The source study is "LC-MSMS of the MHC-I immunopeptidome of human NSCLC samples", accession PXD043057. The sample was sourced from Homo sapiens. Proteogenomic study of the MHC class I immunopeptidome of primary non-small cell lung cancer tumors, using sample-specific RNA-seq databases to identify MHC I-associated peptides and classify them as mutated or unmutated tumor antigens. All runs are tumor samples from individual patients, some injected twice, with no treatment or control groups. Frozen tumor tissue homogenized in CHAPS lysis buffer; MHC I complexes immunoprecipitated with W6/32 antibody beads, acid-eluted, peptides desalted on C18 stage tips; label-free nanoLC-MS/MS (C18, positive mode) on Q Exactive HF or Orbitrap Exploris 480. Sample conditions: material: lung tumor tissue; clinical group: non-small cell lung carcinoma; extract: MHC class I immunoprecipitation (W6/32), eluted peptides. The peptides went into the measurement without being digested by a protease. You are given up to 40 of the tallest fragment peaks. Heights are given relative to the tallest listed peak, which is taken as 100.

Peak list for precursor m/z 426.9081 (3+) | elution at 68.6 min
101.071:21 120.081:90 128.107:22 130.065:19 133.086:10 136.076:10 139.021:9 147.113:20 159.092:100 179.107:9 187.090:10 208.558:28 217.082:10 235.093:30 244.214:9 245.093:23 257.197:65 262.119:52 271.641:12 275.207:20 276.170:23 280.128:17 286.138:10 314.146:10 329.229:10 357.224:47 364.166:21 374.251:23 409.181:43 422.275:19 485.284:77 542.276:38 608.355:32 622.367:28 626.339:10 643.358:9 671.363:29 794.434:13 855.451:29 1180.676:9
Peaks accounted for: 147.113 = y1 | 275.207 = y2 | 422.275 = y3 | 608.355 = y4 | 794.434 = y5 | 357.224 = b3 | 485.284 = b4 | 671.363 = b5 | 257.197 = y2-H2O | 329.229 = a3 | 276.170 = internal-FK | 101.071 = imm. Q | 120.081 = imm. F | 159.092 = imm. W
Best match: RTVQWWFKK
Confidence: high
Mods: none | Elemental formula: C63H91N17O12 | Error: -0.7 ppm | Matched intensity: 53% | Backbone bonds with an ion: 6 of 8 | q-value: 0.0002 | Organism: Homo sapiens | Order not shown by the fragments: R1-V3